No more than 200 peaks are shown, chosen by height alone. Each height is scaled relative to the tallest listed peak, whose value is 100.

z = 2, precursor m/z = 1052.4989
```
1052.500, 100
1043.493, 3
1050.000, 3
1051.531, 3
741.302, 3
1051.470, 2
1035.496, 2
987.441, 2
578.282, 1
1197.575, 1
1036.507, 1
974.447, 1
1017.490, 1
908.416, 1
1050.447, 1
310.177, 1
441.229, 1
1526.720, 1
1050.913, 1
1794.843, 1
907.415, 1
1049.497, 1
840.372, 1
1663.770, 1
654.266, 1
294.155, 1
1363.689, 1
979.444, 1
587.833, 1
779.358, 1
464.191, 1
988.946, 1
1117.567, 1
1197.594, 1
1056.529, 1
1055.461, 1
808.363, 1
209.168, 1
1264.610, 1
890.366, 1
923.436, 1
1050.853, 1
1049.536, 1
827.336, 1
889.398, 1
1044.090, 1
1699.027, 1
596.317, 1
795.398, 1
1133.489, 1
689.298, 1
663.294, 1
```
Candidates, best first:
- GVHFHNSQPLFVSGGDDYK	firm, 99%
Molecular formula: C95H134N26O29; Calculated monoisotopic mass: 2102.9810 Da; Explained intensity: 82%; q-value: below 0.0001; Measured neutral mass: 2102.983 Da
Peak assignments:
y2 310.177
y6 654.266
y7 741.302
y8 840.372
y9 987.441
y11 1197.575
y14 1526.720
y15 1663.770
y17 2+ 974.447
b3 294.155
b4 441.229
b5 578.282
b7 779.358
b8 907.415
b10 1117.567
b11 1264.610
b12 1363.689
b18 2+ 979.444
b8-H2O 889.398
p-H2O 2+ 1043.493
p 2+ 1052.500

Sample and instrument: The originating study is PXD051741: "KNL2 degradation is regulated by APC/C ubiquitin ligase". This sample is of Arabidopsis thaliana origin. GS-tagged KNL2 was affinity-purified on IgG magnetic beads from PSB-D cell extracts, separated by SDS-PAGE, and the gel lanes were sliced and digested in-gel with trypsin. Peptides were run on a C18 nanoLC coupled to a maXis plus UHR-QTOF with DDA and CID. Recorded for this sample: extract: IgG bead affinity purification, in-gel tryptic digest. The sample was digested using trypsin. The measurements were made on maXis.